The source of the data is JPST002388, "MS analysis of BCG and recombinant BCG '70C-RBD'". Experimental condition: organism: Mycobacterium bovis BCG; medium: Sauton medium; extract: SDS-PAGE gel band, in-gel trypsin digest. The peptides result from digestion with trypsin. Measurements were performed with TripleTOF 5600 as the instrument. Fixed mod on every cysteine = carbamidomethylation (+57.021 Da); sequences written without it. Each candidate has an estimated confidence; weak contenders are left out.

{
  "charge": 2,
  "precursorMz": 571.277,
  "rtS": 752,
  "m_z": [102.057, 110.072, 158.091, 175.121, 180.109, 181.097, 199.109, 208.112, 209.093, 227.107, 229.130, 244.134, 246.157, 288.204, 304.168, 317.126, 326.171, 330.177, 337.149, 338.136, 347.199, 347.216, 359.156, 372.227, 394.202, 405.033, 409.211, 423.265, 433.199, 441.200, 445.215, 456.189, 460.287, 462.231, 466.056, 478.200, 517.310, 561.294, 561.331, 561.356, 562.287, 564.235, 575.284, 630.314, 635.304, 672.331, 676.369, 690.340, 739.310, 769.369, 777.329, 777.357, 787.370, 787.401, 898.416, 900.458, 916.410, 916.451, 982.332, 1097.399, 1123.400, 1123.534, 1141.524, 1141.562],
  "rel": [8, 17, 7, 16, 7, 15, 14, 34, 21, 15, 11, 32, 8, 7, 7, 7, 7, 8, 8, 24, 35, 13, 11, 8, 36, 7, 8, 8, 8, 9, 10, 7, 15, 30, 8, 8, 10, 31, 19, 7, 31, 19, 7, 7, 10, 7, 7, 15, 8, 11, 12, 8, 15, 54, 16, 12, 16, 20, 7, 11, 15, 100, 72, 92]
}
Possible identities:
- QPEPEVDTAR, confident
Calculated monoisotopic mass: 1140.5411 Da
Neutral mass: 1140.539 Da
Identified fragments: E immonium (102.057), y1-NH3 (158.091), y1 (175.121), b2-H2O (208.112), b2-NH3 (209.093), y2-NH3 (229.130), y2 (246.157), int(PEV) (326.171), y3-NH3 (330.177), b3-H2O (337.149), b3-NH3 (338.136), y3 (347.199), y7^2 (394.202), int(PEVD) (441.200), y4 (462.231), y5 (561.294), b5-NH3 (564.235), y6-H2O (672.331), y6 (690.340), y7-H2O (769.369), b7-H2O (777.329), y7 (787.401), y8-H2O (898.416), y8 (916.451)